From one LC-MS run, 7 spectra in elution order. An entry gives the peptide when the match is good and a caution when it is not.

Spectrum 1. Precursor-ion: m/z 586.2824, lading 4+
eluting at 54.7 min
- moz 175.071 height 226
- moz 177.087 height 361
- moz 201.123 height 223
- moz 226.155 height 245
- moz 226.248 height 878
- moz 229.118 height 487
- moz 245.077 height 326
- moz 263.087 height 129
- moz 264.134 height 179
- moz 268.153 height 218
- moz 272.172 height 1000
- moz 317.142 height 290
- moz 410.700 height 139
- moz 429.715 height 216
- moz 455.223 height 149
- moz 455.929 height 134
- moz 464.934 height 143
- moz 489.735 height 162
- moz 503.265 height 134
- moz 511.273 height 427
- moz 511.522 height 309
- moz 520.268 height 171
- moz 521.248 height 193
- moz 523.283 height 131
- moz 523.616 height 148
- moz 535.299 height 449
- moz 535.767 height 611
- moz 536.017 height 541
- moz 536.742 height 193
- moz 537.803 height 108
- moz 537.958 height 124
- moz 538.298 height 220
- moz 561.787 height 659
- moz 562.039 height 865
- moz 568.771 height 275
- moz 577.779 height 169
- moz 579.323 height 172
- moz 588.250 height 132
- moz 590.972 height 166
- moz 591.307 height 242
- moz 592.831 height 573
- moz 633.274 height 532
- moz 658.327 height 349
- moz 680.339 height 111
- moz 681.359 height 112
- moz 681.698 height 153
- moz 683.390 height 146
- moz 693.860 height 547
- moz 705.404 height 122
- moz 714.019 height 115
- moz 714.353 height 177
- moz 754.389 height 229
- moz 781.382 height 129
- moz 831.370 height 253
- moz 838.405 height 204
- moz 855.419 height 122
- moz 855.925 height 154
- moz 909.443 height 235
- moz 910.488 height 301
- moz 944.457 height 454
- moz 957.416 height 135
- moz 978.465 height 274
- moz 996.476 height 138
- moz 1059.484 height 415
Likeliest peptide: SDPPRLDAPRPTT(ph)PKPPS(ph)PR (65%) or SDPPRLDAPRPT(ph)TPKPPS(ph)PR (15%) or S(ph)DPPRLDAPRPTTPKPPS(ph)PR (10%)
Too few site-determining ions to place the modification firmly.
Precursor neutral mass: 2341.100 Da
Annotated peaks (best match): a2 (175.071) | y5-H3PO4++ (268.153) | y2 (272.172) | y5++ (317.142) | y7++ (429.715) | y13+++ (521.248) | y5-H3PO4 (535.299) | y18++++ (535.767) | y18++++ isotope (536.017) | precursor-H3PO4++++ (561.787) | precursor-H3PO4++++ isotope (562.039) | internal PPRLD (579.323) | y5 (633.274) | b13-H3PO4++ (693.860) | y18+++ (714.019) | y18+++ isotope (714.353) | b7 (781.382) | b15++ (855.419) | b15++ isotope (855.925)

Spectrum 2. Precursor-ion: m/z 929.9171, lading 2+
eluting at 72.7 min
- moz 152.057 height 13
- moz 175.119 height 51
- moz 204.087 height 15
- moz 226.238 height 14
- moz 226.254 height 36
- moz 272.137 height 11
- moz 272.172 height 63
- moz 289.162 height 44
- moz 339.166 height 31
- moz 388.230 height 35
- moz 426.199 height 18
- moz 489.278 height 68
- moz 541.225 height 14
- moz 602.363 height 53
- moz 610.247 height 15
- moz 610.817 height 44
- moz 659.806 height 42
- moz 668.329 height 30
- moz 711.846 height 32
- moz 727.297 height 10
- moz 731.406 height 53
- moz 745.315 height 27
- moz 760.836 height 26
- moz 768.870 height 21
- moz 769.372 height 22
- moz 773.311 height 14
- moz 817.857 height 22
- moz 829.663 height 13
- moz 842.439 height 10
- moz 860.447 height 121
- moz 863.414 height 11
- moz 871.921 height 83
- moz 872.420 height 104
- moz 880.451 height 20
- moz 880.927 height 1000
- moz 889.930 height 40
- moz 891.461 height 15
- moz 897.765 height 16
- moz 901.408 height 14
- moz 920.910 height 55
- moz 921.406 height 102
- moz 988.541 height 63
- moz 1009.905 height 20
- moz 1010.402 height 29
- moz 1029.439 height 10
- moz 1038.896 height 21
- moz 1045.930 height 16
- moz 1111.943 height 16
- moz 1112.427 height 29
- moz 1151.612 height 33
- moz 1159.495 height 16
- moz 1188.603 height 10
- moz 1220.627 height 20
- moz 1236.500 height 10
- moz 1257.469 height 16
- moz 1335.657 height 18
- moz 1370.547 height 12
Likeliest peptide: (pyro)-QLNSDS(ph)YKEELTVNR (99%)
Error: +2.7 ppm; Explained intensity: 77%; Precursor neutral mass: 1857.820 Da
Annotated peaks: y1 (175.119) | y2-NH3 (272.137) | y2 (289.162) | b3 (339.166) | y3 (388.230) | b4 (426.199) | y4 (489.278) | b5 (541.225) | y5 (602.363) | b6-H3PO4 (610.247) | y10-H3PO4++ (610.817) | y10++ (659.806) | y11-H3PO4++ (668.329) | y12-H3PO4++ (711.846) | b12-H2O++ (727.297) | y6 (731.406) | y12++ (760.836) | y13-H3PO4++ (768.870) | y13-H3PO4++ isotope (769.372) | b7-H3PO4 (773.311) | y13++ (817.857) | y7-H2O (842.439) | y7 (860.447) | precursor-H3PO4++ (880.927) | b8-H3PO4 (901.408) | precursor-H2O++ (920.910) | precursor-NH3++ (921.406) | y8 (988.541) | y9 (1151.612) | b10-H3PO4 (1159.495) | y10-H3PO4 (1220.627) | b10 (1257.469) | y11-H3PO4 (1335.657) | b11 (1370.547)

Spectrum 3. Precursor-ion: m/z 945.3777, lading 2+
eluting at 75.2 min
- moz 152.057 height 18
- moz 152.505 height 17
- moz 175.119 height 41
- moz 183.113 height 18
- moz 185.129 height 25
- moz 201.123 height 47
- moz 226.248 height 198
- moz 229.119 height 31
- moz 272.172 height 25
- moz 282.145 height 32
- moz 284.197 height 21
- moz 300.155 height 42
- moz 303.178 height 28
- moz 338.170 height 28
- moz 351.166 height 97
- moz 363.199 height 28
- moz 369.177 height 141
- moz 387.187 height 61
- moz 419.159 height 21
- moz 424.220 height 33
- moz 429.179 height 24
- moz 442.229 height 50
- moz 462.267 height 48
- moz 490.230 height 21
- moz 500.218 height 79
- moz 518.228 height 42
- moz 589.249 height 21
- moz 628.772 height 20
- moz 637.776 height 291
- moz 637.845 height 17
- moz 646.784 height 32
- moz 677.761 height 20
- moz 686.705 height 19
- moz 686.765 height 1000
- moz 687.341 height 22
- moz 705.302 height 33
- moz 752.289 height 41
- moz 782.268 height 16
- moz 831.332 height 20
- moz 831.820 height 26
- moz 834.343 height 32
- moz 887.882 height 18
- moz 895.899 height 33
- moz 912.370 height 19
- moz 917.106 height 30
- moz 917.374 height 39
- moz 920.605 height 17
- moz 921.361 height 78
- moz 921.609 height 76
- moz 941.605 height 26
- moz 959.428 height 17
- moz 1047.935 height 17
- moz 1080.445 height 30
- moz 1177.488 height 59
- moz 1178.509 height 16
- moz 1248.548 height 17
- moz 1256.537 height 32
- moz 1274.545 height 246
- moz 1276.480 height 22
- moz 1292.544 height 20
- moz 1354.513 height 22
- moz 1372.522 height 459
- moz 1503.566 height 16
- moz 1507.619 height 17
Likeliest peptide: EVASMPPYT(ph)EY(ph)VSTR (98%)
Error: +2.8 ppm; Explained intensity: 70%; Precursor neutral mass: 1888.741 Da
Annotated peaks: y1 (175.119) | a2 (201.123) | b2 (229.119) | b3-H2O (282.145) | b3 (300.155) | y3 (363.199) | b4-H2O (369.177) | b4 (387.187) | y4 (462.267) | a5 (490.230) | b5-H2O (500.218) | b5 (518.228) | y9-H3PO4++ (589.249) | y10-H3PO4++ (637.776) | y10-H2O++ (677.761) | y10++ (686.765) | y5 (705.302) | y11++ (752.289) | y6 (834.343) | y7-H3PO4 (917.374) | y8-H3PO4 (1080.445) | y9-H3PO4 (1177.488) | y10-H3PO4 (1274.545) | y10-H2O (1354.513) | y10 (1372.522) | y11 (1503.566)

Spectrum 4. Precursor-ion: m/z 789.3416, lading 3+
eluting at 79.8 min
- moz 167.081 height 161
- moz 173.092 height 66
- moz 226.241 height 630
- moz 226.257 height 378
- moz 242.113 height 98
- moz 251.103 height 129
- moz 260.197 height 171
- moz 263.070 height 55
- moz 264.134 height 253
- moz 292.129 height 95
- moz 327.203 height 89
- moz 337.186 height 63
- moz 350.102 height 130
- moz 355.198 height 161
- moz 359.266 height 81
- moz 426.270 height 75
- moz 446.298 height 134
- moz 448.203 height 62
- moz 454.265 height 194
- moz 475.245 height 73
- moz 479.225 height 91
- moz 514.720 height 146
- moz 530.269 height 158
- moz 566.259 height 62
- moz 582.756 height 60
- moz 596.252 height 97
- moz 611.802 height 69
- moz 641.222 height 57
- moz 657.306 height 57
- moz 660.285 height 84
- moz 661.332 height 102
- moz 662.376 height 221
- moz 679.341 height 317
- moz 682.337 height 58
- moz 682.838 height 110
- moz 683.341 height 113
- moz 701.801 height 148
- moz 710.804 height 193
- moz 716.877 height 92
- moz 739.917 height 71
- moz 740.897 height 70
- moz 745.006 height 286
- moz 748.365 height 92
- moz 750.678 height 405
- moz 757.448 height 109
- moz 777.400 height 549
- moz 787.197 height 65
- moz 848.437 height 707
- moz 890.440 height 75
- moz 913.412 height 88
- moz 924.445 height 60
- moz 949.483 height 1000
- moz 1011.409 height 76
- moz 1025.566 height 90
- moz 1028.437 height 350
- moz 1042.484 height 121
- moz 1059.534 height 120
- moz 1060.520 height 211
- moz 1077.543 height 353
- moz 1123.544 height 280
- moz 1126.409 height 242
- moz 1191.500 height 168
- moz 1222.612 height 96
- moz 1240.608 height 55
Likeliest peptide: S(ph)PPTNSLSM(ox)DYQTADSESVLK (95%)
Error: -0.1 ppm; Explained intensity: 55%; Precursor neutral mass: 2365.003 Da
Annotated peaks: b2-H3PO4 (167.081) | internal TA (173.092) | y2 (260.197) | internal M(ox)D (263.070) | b3-H3PO4 (264.134) | internal YQ (292.129) | internal SM(ox)D (350.102) | y3 (359.266) | y4 (446.298) | y9++ (475.245) | b5-H3PO4 (479.225) | y10-H2O++ (530.269) | b6-H3PO4 (566.259) | y11-H2O++ (611.802) | y6 (662.376) | b7-H3PO4 (679.341) | y7 (777.400) | y8 (848.437) | b9-H3PO4 (913.412) | y9 (949.483) | b10-H3PO4 (1028.437) | y19-H2O++ (1042.484) | y10-H2O (1059.534) | y10-NH3 (1060.520) | y10 (1077.543) | b10 (1126.409) | b11-H3PO4 (1191.500) | y11 (1240.608)

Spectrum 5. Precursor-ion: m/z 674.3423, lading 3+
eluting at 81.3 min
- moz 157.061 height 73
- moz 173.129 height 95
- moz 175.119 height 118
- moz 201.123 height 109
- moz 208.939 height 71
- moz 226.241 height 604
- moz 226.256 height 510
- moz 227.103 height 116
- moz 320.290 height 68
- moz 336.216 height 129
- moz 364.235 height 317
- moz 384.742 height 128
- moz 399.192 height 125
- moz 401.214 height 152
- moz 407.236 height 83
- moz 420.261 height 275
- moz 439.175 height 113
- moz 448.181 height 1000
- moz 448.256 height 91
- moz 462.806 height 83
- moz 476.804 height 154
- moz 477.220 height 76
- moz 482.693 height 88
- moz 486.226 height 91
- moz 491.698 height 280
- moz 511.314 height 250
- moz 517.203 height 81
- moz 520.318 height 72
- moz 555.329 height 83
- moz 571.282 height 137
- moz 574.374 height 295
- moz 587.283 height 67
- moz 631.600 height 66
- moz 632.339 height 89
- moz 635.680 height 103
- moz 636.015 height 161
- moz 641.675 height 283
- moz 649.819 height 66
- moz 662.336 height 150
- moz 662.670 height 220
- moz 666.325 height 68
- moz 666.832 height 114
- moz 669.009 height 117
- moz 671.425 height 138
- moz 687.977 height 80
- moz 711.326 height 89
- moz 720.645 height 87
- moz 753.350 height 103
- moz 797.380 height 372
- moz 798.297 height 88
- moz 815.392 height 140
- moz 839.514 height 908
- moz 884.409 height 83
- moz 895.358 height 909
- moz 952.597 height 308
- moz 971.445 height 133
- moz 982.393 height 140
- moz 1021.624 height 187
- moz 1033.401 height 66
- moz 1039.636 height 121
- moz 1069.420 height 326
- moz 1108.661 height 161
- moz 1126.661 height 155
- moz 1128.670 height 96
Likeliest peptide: LIHPLPPALSSPETS(ph)PER (90%) or LIHPLPPALSSPET(ph)SPER (10%)
Too few site-determining ions to place the modification firmly.
Error: +1.0 ppm; Explained intensity: 67%; Precursor neutral mass: 2020.005 Da
Annotated peaks (best match): internal LS-CO (173.129) | y1 (175.119) | internal LS (201.123) | internal PE (227.103) | b6++ (336.216) | b3 (364.235) | b7++ (384.742) | y7-H3PO4++ (399.192) | y3 (401.214) | b8++ (420.261) | y7-H2O++ (439.175) | y7++ (448.181) | b9++ (476.804) | y8-H2O++ (482.693) | y9-H3PO4++ (486.226) | y8++ (491.698) | b10-H2O++ (511.314) | b10++ (520.318) | y5-H3PO4 (571.282) | b5 (574.374) | b6 (671.425) | y7-H3PO4 (797.380) | y6 (798.297) | b8 (839.514) | y8-H3PO4 (884.409) | y7 (895.358) | b9 (952.597) | y9-H3PO4 (971.445) | y8 (982.393) | b10-H2O (1021.624) | b10 (1039.636) | y9 (1069.420) | b11-H2O (1108.661) | b11 (1126.661)

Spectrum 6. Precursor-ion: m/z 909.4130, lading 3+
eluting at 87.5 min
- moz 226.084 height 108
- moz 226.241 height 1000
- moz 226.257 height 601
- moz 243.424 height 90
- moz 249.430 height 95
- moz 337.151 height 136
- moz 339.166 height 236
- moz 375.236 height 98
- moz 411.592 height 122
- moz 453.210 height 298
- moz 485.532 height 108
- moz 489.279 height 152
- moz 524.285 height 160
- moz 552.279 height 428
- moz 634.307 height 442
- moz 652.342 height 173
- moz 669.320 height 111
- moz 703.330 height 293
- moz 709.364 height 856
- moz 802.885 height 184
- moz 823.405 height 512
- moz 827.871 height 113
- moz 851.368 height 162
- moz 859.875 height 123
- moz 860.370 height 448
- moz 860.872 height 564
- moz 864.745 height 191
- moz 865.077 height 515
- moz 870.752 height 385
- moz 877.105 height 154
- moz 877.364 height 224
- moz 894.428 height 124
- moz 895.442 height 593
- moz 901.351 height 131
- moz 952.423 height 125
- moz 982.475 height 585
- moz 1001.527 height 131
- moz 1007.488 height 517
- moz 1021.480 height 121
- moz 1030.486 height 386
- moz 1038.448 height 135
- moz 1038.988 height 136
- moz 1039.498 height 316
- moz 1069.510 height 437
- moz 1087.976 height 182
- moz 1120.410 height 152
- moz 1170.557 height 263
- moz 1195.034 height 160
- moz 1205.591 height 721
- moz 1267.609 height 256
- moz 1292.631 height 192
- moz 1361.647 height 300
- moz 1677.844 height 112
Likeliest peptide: (pyro)-QVQNVDRPSPTSS(ph)PTSSWGYNSLR (95%)
Error: +1.4 ppm; Explained intensity: 60%; Precursor neutral mass: 2725.217 Da
Annotated peaks: b3 (339.166) | y3 (375.236) | b4 (453.210) | y4 (489.279) | a5 (524.285) | b5 (552.279) | y11++ (634.307) | y5 (652.342) | y6 (709.364) | b7 (823.405) | y15-H2O++ (851.368) | y15++ (860.370) | y15++ isotope (860.872) | y7 (895.442) | y17++ (952.423) | y8 (982.475) | b9 (1007.488) | y19-H3PO4++ (1038.988) | y19-H3PO4++ isotope (1039.498) | y9 (1069.510) | y19++ (1087.976) | y10 (1170.557) | b11 (1205.591) | y11 (1267.609) | b12 (1292.631) | b13-H3PO4 (1361.647)

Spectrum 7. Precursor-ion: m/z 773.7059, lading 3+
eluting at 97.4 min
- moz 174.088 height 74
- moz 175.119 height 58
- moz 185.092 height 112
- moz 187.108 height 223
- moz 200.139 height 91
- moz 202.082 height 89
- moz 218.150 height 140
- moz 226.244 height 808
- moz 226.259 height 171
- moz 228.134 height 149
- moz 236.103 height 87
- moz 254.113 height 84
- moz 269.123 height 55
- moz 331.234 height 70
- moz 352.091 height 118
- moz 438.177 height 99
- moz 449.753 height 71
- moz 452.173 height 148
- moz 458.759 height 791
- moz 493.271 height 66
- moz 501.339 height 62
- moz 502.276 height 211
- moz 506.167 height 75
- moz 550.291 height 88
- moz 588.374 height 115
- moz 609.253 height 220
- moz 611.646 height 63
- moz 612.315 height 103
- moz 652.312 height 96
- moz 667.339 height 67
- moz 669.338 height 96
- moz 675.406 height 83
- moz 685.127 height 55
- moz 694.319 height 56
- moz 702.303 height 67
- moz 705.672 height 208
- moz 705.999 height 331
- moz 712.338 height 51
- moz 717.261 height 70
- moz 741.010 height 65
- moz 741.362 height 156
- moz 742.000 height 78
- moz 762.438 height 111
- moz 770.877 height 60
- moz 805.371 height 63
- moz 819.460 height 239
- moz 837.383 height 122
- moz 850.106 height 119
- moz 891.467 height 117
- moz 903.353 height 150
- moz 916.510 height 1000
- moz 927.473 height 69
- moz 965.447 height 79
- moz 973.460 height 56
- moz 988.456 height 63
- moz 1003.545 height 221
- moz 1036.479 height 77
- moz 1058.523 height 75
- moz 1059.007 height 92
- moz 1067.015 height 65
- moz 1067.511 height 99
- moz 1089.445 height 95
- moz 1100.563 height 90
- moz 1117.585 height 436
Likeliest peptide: SVPSS(ph)PGPNWLNSPGSSSGLIAK (80%) or SVPS(ph)SPGPNWLNSPGSSSGLIAK (15%)
Too few site-determining ions to place the modification firmly.
Precursor neutral mass: 2318.096 Da
Annotated peaks (best match): internal NS-CO (174.088) | internal PS (185.092) | b2 (187.108) | y2-H2O (200.139) | internal NS (202.082) | y2 (218.150) | internal LN (228.134) | internal GPN (269.123) | y3 (331.234) | internal PSS(ph) (352.091) | y10-H2O++ (449.753) | y10++ (458.759) | y11-H2O++ (493.271) | y5 (501.339) | y11++ (502.276) | internal PSS(ph)PG (506.167) | y12-H2O++ (550.291) | y6 (588.374) | y7 (675.406) | y8 (762.438) | y9 (819.460) | y18++ (891.467) | b9 (903.353) | y10 (916.510) | y11 (1003.545) | y21++ (1067.015) | y21++ isotope (1067.511) | b10 (1089.445) | y12-NH3 (1100.563) | y12 (1117.585)

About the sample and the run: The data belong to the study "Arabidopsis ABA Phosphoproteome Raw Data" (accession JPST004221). The specimen is from Arabidopsis thaliana. Experimental condition: strain: Col-0; genotype: wild type; material: root; treatment: abscisic acid (ABA); dose: 50 µM; time: 0 min; extract: phosphopeptide enrichment (HAMMOC). Proteolytic enzyme: trypsin. Instrument = Q Exactive; fragmentation = HCD.